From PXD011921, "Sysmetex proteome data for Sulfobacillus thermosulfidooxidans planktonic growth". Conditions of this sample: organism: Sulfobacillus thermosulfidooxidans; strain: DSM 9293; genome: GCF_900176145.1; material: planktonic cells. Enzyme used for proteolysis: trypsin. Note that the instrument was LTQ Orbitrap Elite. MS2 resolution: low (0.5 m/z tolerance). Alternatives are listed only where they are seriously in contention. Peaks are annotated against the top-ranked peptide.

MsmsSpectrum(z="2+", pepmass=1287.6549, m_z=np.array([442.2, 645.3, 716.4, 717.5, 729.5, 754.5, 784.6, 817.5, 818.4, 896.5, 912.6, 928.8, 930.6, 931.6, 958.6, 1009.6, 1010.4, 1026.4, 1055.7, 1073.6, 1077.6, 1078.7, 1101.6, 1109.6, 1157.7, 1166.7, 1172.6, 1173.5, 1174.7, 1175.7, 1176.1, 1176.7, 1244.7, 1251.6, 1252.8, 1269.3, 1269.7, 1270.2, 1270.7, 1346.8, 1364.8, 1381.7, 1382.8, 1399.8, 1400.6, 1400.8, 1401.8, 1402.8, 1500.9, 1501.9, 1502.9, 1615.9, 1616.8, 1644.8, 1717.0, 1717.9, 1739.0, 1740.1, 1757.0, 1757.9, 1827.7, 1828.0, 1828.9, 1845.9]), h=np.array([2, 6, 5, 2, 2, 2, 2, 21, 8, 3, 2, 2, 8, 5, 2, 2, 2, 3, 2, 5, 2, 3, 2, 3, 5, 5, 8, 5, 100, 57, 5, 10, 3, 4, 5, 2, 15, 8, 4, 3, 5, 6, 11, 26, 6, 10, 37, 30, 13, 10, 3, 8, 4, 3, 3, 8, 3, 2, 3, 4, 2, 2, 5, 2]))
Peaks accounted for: y6 645.3 | y7 716.4 | y8 817.5 | y9 930.6 | y10 1077.6 | y11 1174.7 | y13 1401.8 | y14 1500.9 | y15 1615.9 | y16 1717.0 | y21^2 1109.6 | b7 729.5 | b9 958.6 | b10 1073.6 | b11 1172.6 | b13 1399.8 | b16 1757.0 | y9-H2O 912.6 | y17-NH3 1828.0 | b13-H2O 1381.7 | b13-NH3 1382.8 | b16-H2O 1739.0 | y12-H2O or b12-NH3 1269.7 | y7 M+1 717.5 | y8 M+1 818.4 | y9 M+1 931.6 | b11 M+1 1173.5 | y11 M+1 1175.7 | b13 M+1 1400.6 | y13 M+1 1402.8 | y14 M+1 1501.9 | y15 M+1 1616.8
Sequence: IELSSAQQTDVNLPFITADQTGPK with an M+1 precursor (15%) or IELSSAQQTDVN(+0.98)LPFITADQTGPK (10%) or IELSSAQQTDVNLPFITADQ(+0.98)TGPK (5%)